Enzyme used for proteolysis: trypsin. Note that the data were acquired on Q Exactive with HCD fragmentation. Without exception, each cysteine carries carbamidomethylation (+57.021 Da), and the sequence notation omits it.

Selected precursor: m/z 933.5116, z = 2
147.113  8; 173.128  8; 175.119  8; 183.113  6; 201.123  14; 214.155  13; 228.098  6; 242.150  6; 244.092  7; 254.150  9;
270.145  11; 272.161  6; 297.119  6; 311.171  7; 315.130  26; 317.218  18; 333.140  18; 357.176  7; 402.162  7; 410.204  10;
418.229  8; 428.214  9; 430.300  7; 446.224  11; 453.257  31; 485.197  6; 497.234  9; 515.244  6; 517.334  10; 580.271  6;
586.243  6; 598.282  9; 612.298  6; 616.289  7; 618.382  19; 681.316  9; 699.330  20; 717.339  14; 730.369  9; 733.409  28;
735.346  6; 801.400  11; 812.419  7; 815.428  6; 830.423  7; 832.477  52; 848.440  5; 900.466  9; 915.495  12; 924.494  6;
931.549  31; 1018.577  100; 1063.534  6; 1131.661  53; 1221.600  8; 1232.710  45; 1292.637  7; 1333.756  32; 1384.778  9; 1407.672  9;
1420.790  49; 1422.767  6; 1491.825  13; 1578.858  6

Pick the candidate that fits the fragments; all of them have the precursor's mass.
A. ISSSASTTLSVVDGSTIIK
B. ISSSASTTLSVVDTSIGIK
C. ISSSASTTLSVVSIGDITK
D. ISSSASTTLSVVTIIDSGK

B, peptide ISSSASTTLSVVDTSIGIK. b and y ions matched: 16 for A, 19 for B, 15 for C and 15 for D.

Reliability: firm, 99%
Interpreted peaks:
147.113  y(1)
317.218  y(3)
430.300  y(4)
517.334  y(5)
618.382  y(6)
733.409  y(7)
832.477  y(8)
931.549  y(9)
1018.577  y(10)
1131.661  y(11)
1232.710  y(12)
1333.756  y(13)
1420.790  y(14)
1491.825  y(15)
1578.858  y(16)
201.123  b(2)
446.224  b(5)
735.346  b(8)
848.440  b(9)
183.113  b(2)-H2O
270.145  b(3)-H2O
357.176  b(4)-H2O
428.214  b(5)-H2O
515.244  b(6)-H2O
616.289  b(7)-H2O
717.339  b(8)-H2O
830.423  b(9)-H2O
173.128  a(2)
418.229  a(5)
924.494  p-H2O++
333.140  internal SSSA